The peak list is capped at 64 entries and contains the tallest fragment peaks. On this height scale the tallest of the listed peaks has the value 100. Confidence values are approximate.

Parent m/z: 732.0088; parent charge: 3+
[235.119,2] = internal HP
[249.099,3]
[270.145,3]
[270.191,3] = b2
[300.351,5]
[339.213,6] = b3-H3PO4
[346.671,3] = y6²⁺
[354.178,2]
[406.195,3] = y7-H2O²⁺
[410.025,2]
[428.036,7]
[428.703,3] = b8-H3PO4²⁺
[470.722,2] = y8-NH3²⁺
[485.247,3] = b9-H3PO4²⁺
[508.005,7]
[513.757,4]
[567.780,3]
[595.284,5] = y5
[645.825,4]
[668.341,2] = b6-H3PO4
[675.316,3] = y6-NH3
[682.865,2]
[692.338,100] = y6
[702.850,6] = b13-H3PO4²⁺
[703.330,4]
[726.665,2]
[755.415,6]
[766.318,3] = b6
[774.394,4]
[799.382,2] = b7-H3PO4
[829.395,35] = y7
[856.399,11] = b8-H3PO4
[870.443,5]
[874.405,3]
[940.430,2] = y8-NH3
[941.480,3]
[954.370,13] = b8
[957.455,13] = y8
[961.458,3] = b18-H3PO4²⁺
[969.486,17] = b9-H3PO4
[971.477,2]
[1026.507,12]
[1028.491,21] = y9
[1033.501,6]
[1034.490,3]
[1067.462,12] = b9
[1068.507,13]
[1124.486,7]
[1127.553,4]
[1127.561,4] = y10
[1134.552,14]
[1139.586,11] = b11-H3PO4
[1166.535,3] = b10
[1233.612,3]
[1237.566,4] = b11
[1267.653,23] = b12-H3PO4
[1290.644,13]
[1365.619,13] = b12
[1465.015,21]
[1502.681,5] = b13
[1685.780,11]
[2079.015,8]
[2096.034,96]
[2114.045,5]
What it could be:
1. RLS(+79.97)AEEMGLVAQHPSAFDR (99%)
Formula: C90H145N28O32PS
Calculated monoisotopic mass: 2193.0038 Da
Precursor mass error: +0.3 ppm
Backbone bonds with an ion: 9 of 18
Protein: B-cell lymphoma/leukemia 11B (BCL11B, Q9C0K0)
Measured neutral mass: 2193.005 Da
Peptide ends: one end was not made by the enzyme
Order taken from the database: R1-L2, S3-E6, M7-G8, S15-R19

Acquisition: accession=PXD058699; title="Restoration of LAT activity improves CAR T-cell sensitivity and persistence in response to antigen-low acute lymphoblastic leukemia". The biological material was derived from Homo sapiens. Enzymatic digestion was performed using trypsin. Note that the instrument was Q Exactive HF-X. The software merged each recognised isotope cluster into one peak at charge 1.